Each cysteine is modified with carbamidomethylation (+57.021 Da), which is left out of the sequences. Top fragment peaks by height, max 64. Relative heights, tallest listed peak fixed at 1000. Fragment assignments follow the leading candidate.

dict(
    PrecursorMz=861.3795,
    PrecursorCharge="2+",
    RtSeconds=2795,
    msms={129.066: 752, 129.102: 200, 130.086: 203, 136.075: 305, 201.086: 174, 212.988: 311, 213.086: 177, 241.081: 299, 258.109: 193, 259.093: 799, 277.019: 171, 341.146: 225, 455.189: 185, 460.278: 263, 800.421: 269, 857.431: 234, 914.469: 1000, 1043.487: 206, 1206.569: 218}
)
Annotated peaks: 129.066: b2; 129.102: y1-18; 130.086: y1-17; 136.075: immonium Y; 201.086: internal AE; 213.086: internal PD; 241.081: internal EE-18; 258.109: b3; 259.093: internal EE; 341.146: internal PDQ; 460.278: y4; 800.421: y7; 857.431: y8; 914.469: y9; 1043.487: y10; 1206.569: y11
Best match: GAEEEYEGGPDQLAEK - secure, 99%
Intensity explained: 89% | Observed mass: 1720.744 Da

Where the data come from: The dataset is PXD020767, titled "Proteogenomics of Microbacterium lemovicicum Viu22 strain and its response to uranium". Species of origin: Microbacterium sp. LEw-1055. Recorded for this sample: strain: Viu22. Cleavage enzyme: trypsin. These spectra were measured on Q Exactive HF.